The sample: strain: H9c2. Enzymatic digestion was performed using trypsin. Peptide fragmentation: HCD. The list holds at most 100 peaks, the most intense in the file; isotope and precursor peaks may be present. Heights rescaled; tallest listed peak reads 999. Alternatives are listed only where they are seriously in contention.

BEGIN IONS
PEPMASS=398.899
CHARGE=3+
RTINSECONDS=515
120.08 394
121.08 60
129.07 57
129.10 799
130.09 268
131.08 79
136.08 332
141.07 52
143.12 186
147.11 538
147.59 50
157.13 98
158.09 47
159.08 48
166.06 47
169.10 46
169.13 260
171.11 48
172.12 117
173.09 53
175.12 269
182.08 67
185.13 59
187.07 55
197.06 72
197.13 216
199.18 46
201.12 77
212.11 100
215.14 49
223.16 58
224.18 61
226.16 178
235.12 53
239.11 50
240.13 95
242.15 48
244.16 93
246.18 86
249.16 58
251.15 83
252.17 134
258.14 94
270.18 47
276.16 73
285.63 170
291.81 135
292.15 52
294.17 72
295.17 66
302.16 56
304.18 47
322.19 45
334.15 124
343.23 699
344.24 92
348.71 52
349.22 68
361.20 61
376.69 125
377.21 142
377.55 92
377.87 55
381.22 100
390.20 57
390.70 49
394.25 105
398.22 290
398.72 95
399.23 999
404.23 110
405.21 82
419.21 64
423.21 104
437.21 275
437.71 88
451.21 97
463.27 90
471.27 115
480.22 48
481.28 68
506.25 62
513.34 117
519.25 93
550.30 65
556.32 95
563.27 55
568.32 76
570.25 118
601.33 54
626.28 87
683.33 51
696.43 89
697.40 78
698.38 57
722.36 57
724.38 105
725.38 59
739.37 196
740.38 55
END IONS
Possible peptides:
#1 KPPASSNGLPVK | almost certain, 99%
Modifications: none; Monoisotopic mass: 1193.6768 Da; Bonds covered: 8 of 11
Annotation:
129.10	y(1)-H2O
130.09	y(1)-NH3
147.11	y(1)
172.12	y(3)^2+
226.16	b(2)
246.18	y(2)
343.23	y(3)
344.24	y(3) 13C
348.71	y(7)-H2O^2+
394.25	b(4)
463.27	b(5)-H2O
481.28	b(5)
513.34	y(5)
550.30	b(6)-H2O
739.37	b(8)
740.38	b(8) 13C